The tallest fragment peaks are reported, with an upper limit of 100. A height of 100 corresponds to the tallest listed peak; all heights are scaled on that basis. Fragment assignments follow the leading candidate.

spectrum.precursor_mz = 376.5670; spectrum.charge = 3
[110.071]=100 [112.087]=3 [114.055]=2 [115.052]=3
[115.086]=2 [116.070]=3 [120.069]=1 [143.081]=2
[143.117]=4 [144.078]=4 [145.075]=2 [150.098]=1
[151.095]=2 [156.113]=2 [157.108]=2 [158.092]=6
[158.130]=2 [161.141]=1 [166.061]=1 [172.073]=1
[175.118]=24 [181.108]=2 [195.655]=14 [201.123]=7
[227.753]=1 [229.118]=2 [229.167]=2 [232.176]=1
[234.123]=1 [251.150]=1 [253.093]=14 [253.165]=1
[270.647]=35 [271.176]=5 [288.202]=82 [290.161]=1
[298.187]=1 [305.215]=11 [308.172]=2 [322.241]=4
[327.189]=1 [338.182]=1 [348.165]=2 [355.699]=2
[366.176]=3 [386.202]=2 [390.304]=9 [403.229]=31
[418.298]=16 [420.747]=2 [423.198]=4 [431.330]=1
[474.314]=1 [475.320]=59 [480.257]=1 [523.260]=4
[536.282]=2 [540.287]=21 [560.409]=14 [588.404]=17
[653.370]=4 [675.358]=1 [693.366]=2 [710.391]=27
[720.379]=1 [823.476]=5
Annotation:
175.118 y1 +R
288.202 y2 +L
403.229 y3 +D
540.287 y4 +H
270.647 y4²⁺
653.370 y5 +L
327.189 y5²⁺
710.391 y6 +G
355.699 y6²⁺
418.298 b1 +[TMTpro]-I
475.320 b2 +G
588.404 b3 +L
420.747 b5²⁺ +HD
157.108 y1-H2O
158.092 y1-NH3
271.176 y2-NH3
386.202 y3-NH3
523.260 y4-NH3
693.366 y6-NH3
390.304 a1
560.409 a3
201.123 DL-CO internal
229.118 DL internal
251.150 LH internal
253.093 HD internal
308.172 GLH internal
366.176 LHD internal
423.198 GLHD internal
110.071 Imm-H
112.087 Imm-R-NH3
305.215 tag ion
Putative IDs: {"[TMTpro]-IGLHDLR": "99%"}
PTMs: a TMTpro tag on the N-terminus
Chemical formula: C44[13C]7H87N13[15N]2O13
Calculated mass: 1126.6783 Da
Mass error: +0.7 ppm
Backbone bonds with an ion: 6 of 6
Neutral mass: 1126.679 Da
Residues the ladder does not order: none

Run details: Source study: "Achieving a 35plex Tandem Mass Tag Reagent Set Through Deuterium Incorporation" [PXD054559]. This sample is of Homo sapiens origin. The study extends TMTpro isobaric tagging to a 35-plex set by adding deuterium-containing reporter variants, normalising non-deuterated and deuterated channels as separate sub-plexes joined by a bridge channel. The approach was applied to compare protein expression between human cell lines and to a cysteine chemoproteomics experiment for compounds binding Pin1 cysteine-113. Experimental condition: material: cells. Digestion was done with trypsin. Fragmentation was carried out by HCD.